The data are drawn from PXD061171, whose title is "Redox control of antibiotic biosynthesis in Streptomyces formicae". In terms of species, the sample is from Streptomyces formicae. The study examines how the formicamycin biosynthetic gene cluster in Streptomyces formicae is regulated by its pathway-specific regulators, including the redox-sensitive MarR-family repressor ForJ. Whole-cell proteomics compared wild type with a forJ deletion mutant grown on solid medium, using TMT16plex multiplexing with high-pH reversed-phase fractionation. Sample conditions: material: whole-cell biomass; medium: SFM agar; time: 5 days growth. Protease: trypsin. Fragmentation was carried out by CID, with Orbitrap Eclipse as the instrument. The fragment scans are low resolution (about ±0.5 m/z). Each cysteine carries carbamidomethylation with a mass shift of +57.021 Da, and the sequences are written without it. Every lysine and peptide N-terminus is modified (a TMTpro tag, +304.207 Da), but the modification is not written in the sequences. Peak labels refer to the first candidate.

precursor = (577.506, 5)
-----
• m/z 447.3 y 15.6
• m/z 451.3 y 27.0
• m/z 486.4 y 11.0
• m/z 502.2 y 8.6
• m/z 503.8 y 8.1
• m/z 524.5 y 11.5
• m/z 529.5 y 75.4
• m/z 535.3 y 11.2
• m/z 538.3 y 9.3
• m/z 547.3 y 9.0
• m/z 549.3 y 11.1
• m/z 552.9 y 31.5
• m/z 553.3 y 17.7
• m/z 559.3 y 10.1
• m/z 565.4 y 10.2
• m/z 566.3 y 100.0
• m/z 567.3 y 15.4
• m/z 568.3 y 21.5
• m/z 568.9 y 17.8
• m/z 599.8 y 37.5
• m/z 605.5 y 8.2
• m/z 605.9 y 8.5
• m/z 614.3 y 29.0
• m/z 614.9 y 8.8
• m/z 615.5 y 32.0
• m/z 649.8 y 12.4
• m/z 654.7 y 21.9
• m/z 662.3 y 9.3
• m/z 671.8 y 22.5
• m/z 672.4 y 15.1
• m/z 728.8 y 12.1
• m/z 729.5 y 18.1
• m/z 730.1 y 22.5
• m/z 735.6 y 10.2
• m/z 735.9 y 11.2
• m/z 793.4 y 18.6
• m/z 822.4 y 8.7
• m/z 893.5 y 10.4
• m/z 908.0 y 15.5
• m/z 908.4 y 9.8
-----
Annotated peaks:
  451.3 y1 +K
  566.3 y2 +D
  615.5 b8^2+
  671.8 b9^2+ +L
  728.8 b10^2+ +N
  793.4 b11^2+ +E
  908.0 b14^2+ +ASA
  822.4 b5-H2O
  567.3 y2 iso1
First choice: VLHDAYPELNEASAFDQIDK (99%)
PTMs: only the fixed ones
Theoretical neutral mass: 2882.4947 Da
Intensity explained: 33%
Cleavages seen: 7 of 19
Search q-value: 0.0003
Measured neutral mass: 2882.494 Da